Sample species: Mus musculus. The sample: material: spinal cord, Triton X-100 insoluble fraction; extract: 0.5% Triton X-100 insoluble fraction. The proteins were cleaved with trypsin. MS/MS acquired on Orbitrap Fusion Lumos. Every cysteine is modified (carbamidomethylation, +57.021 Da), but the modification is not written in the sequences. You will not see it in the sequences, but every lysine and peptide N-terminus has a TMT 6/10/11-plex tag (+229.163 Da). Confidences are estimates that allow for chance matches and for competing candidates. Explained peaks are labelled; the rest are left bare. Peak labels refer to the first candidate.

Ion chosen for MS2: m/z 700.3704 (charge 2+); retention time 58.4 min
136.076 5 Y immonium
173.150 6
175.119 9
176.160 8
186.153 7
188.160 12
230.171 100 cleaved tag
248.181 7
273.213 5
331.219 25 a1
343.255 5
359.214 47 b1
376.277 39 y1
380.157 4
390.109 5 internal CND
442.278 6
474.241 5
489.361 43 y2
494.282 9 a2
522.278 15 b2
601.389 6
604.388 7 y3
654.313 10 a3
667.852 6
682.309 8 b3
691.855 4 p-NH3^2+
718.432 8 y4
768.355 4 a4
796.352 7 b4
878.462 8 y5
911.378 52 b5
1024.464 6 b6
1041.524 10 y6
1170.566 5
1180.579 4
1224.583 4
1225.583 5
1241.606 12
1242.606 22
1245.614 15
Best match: EYCNDLK (very strong)
Elemental formula: C55[13C]8H100N12[15N]2O19S
Calculated monoisotopic mass: 1398.7219 Da
Precursor mass error: +3.1 ppm
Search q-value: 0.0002
From protein: Voltage-dependent calcium channel subunit alpha-2/delta-1 (Cacna2d1, O08532)
Position in protein: 665-671
Protein's organism: Mus musculus
Neutral mass: 1398.726 Da